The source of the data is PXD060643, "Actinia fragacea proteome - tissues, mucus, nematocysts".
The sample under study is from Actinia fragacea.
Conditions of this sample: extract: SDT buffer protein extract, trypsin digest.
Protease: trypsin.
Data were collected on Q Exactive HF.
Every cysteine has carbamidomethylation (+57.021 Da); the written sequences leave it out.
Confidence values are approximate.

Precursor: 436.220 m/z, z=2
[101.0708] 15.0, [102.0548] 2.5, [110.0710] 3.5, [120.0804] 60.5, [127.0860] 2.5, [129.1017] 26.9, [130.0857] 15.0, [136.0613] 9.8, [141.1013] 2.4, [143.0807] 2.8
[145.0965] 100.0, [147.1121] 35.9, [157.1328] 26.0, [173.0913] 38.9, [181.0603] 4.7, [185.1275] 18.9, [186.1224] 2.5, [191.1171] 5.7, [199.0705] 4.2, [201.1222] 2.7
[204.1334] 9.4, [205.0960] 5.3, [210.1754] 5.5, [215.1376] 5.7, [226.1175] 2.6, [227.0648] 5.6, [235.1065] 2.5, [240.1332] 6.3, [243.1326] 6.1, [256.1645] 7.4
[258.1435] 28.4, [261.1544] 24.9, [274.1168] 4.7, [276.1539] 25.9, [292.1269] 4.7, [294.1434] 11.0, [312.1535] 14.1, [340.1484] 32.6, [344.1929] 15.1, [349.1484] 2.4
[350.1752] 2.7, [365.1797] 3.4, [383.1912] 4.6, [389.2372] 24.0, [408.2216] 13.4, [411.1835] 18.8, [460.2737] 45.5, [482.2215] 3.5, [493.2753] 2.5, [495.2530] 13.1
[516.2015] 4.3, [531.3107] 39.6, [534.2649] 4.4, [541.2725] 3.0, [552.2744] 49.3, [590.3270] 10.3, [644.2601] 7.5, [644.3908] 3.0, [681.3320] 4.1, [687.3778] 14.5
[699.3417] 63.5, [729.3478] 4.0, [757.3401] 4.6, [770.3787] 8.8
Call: TAFGSFGGK [99%]
PTMs: none; Calculated monoisotopic mass: 870.4236 Da; Intensity explained: 52%; Bond coverage: 8 of 8; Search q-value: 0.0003
Marked peaks: 145.0965 a(2), 699.3417 y(7), 120.0804 imm F, 552.2744 y(6), 173.0913 b(2), 147.1121 y(1), 129.1017 y(1)-18, 261.1544 y(3), 130.0857 y(1)-17, 408.2216 y(4), 495.2530 y(5), 204.1334 y(2), 770.3787 y(8), 205.0960 int. FG, 274.1168 int. FGS-18, 292.1269 int. FGS, 534.2649 y(6)-18, 681.3320 y(7)-18, 350.1752 y(7)^2, 186.1224 y(2)-18, 235.1065 int. SF, 349.1484 int. GSFG